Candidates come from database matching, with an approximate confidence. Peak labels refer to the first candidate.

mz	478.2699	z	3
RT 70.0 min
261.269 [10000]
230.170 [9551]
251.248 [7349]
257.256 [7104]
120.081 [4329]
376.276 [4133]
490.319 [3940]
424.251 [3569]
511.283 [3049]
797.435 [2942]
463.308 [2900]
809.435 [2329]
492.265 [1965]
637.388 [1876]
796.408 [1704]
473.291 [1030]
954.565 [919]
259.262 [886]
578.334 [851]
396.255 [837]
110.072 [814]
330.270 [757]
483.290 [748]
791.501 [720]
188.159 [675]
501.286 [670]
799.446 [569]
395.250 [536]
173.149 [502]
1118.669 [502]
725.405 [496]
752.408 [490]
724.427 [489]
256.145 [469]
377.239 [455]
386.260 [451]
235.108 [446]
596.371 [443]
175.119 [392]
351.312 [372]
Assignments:
376.276 y1
490.319 y2
637.388 y3
752.408 y4
809.435 y5
424.251 b1
511.283 b2
256.145 b2^2
796.408 b5
473.291 y2-NH3
396.255 a1
483.290 a2
596.371 a3
110.072 immonium H
120.081 immonium F
230.170 tag ion
Proposed peptides:
1) (tmt)-H(cam)SIGDFNK(tmt)	0.90
Molecular formula: C58[13C]8H103N15[15N]2O18; Calculated mass: 1431.7876 Da; Intensity explained: 48%; Bond coverage: 7 of 7; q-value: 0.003; Observed mass: 1431.788 Da

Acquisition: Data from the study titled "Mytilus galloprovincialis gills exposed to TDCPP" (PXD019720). The sample was obtained from Mytilus galloprovincialis. Sample details: run type: fraction series; material: gills; mixed conditions: control, solvent control (acetone) and TDCPP 10 µg/L at 7 and 28 days; extract: high pH reversed-phase peptide fraction; fraction: fraction 5. The proteins underwent trypsin digestion. For these measurements the instrument was LTQ Orbitrap Elite.